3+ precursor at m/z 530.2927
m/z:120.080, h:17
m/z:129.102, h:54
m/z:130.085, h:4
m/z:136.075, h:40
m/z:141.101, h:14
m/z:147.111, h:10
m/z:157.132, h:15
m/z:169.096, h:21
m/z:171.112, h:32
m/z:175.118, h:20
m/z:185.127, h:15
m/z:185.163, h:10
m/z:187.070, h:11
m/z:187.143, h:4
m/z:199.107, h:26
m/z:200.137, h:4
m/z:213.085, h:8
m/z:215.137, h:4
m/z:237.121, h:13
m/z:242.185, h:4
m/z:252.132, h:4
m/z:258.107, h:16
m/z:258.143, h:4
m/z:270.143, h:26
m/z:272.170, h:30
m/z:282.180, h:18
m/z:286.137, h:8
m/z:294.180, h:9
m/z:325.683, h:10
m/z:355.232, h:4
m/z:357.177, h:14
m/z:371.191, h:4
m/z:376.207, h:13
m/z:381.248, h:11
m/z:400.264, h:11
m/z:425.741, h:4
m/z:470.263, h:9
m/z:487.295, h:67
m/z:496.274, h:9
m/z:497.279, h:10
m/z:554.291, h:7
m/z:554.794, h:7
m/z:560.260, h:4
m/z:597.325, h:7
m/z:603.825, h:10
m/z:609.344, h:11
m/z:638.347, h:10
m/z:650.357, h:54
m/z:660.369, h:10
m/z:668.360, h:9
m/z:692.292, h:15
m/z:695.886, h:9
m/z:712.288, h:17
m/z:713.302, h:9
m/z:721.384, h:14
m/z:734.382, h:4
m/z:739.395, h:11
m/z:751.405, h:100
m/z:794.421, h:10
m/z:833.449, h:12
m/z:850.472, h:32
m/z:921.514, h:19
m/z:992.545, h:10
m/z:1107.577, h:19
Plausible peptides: {"IPEGASLAM[Oxidation]SLIDKK": 0.60}
Peaks accounted for:
y1	147.111
y7	850.472
y7^2	425.741
y8	921.514
b7	668.360
b8	739.395
y1-H2O	129.102
y1-NH3	130.085
y7-NH3	833.449
b7-H2O	650.357
b8-H2O	721.384

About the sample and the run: Species in the dataset: Homo sapiens and Mus musculus. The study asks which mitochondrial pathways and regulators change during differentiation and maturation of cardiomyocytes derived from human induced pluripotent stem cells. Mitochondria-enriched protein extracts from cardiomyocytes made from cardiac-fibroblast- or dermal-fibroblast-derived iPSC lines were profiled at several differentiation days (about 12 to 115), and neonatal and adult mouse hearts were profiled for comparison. The proteins underwent trypsin digestion. The data come from Q Exactive.